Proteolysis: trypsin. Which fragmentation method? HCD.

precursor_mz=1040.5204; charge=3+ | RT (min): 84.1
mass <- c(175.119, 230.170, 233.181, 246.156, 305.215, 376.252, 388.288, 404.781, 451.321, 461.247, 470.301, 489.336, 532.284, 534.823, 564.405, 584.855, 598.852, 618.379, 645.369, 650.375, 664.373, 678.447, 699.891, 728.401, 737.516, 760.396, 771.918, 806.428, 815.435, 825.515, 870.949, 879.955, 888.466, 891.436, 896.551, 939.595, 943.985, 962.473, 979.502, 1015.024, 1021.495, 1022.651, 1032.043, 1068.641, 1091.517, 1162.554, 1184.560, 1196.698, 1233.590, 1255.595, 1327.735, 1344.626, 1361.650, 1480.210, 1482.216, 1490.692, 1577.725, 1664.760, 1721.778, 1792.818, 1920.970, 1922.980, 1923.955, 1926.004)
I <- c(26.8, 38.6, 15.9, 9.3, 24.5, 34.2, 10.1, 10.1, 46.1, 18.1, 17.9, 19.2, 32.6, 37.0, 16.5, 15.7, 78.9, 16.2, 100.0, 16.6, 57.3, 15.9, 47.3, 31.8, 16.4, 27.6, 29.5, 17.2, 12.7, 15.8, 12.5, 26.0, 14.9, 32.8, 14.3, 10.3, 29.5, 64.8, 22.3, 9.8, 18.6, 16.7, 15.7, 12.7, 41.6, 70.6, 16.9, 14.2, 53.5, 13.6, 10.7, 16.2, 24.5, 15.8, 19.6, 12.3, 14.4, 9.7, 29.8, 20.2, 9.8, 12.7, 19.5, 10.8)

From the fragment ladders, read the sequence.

The uncharged mass of the precursor at m/z 1040.5204 (3+) is 3118.539 Da.

The y series goes from the C-terminus, and its starting value is water plus a proton (19.018):
y1 175.119: +156.101 = R
y2 246.156: +71.037 = A
y4 461.247: +215.091 = a gap (could be N + T, or Q + S, in either order)
y5 532.284: +71.037 = A
y7 760.396: +228.112 = a gap (could be D + L/I, or E + V, or M + P, in either order)
y8 891.436: +131.040 = M
y9 962.473: +71.037 = A
y10 1091.517: +129.044 = E
y11 1162.554: +71.037 = A
y12 1233.590: +71.036 = A
y13 1361.650: +128.060 = Q
y14 1490.692: +129.042 = E
y15 1577.725: +87.033 = S
y16 1664.760: +87.035 = S
y17 1721.778: +57.018 = G
y18 1792.818: +71.040 = A
Beyond the last y ion, up to the whole peptide (MH+): 1326.73 = a gap (residues unknown)

b ladder, read from the N-terminal end, beginning with a proton (1.007):
b1 737.516: +736.509 = K(+304.21) with the terminal +304.21
b3 939.595: +202.079 = a gap (could be A + M, or T + T, in either order)
b4 1068.641: +129.046 = E
b5 1196.698: +128.057 = Q
b6 1327.735: +131.037 = M

Putting the steps together: (+304.21)-K(+304.21)<202.079>EQMAGSSEQAAEAM<228.112>A<215.091>AR. This is not a full sequence.

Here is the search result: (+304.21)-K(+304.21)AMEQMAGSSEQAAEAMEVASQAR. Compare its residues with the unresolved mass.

202.079 Da is AM, whose residues add up to 202.078.
228.112 Da is EV, whose residues add up to 228.111.
215.091 Da is SQ, whose residues add up to 215.091.
The peptide's calculated mass is 3118.534 Da.

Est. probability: 99%
Interpreted peaks:
175.12  y1
246.16  y2
305.22  cleaved tag
404.78  b2++
461.25  y4
470.30  b3++
532.28  y5
534.82  b4++
598.85  b5++
664.37  b6++
699.89  b7++
728.40  b8++
737.52  b1
760.40  y7
771.92  b9++
806.43  b10-H2O++
815.44  b10++
870.95  b11-H2O++
879.96  b11++
891.44  y8
939.60  b3
943.99  b12++
962.47  y9
979.50  b13++
1015.02  b14++
1068.64  b4
1091.52  y10
1162.55  y11
1196.70  b5
1233.59  y12
1327.74  b6
1344.63  y13-NH3
1361.65  y13
1490.69  y14
1577.73  y15
1664.76  y16
1721.78  y17
1792.82  y18